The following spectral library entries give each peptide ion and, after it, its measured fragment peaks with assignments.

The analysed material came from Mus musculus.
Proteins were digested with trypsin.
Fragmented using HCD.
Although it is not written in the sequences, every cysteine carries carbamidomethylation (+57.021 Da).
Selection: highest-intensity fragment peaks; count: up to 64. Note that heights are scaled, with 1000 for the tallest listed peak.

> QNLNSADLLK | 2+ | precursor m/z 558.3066
101.07 252 (a1+)
110.07 158
116.98 157
120.08 100
129.10 517 (y1-H2O+)
130.09 650 (y1-NH3+)
136.08 112
147.11 1000 (y1+)
155.08 70
181.06 253
183.11 106
197.10 117
198.09 294
200.14 94 (int NL-CO)
202.08 84 (int NS)
209.06 105
211.11 72
214.43 70
225.10 431 (b2-H2O+)
226.08 539 (b2-NH3+)
228.13 183 (int NL)
229.12 86 (int DL)
242.19 88 (y2-H2O+)
243.11 358 (b2+)
260.20 521 (y2+)
274.10 149 (int SAD)
294.14 224
300.15 100 (int ADL)
305.57 113
311.17 222
338.18 159 (b3-H2O+)
339.17 259 (b3-NH3+)
356.19 98 (b3+)
359.19 79
369.18 103
371.12 81
373.28 417 (y3+)
387.19 205 (int SADL)
388.15 198 (int NSAD)
391.16 239
408.19 147
452.22 71 (b4-H2O+)
456.21 75
484.20 106
488.31 258 (y4+)
500.27 117
501.23 156
540.79 69
549.30 521 (precursor-H2O++)
597.29 84
614.31 77
646.38 660 (y6+)
692.25 107
708.30 146
725.32 751 (b7-H2O+)
743.39 283 (y7-NH3+)
760.42 663 (y7+)
838.40 364 (b8-H2O+)
856.48 63 (y8-NH3+)
873.51 271 (y8+)
951.49 89 (b9-H2O+)
987.55 121 (y9+)
998.51 69
999.53 91
Reliability: almost certain, 99%